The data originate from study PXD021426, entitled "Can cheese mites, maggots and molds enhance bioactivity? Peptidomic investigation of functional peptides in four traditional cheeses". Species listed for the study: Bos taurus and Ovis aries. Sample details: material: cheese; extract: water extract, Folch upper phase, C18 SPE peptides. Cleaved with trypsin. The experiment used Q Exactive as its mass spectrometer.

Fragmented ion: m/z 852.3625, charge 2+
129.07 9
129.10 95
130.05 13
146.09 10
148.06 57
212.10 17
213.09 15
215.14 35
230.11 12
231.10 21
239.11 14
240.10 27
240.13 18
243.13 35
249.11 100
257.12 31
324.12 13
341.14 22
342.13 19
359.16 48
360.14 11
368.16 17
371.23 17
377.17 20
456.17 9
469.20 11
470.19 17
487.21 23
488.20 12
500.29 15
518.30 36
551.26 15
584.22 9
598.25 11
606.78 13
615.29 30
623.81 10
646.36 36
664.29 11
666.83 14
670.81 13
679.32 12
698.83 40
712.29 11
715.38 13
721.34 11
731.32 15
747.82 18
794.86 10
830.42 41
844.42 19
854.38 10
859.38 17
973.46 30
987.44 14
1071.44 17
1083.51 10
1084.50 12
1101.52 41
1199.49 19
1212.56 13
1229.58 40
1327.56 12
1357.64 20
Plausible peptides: {"IEKFQS[Phospho]EEQQQTE": "confident, 99%"}
PTMs: phosphorylation on S6
Elemental formula: C68H107N18O31P
Calculated mass: 1702.7087 Da
Mass error: +1.0 ppm
Matched intensity: 55%
Bond coverage: 9 of 12
Order taken from the database: I1-E2, S6-E8
Fragment assignments: y1 +E (148.06); y2 +T (249.11); y3 +Q (377.17); b2 +IE (243.13); b3 +K (371.23); b4 +F (518.30); b5 +Q (646.36); b8 +S[Phospho]EE (1071.44); b9 +Q (1199.49); b10 +Q (1327.56); b10++ (664.29); y1-H2O (130.05); y2-H2O (231.10); y3-H2O (359.16); y4-H2O (487.21); y4-NH3 (488.20); b4-H2O (500.29); b6-H3PO4 (715.38); b7-H3PO4 (844.42); b8-H3PO4 (973.46); b9-H3PO4 (1101.52); b9-H3PO4++ (551.26); b10-H3PO4 (1229.58); b11-H3PO4 (1357.64); b11-H3PO4++ (679.32); a2 (215.14); int(QT-H2O) (212.10); int(QT) (230.11); int(QQ) (257.12)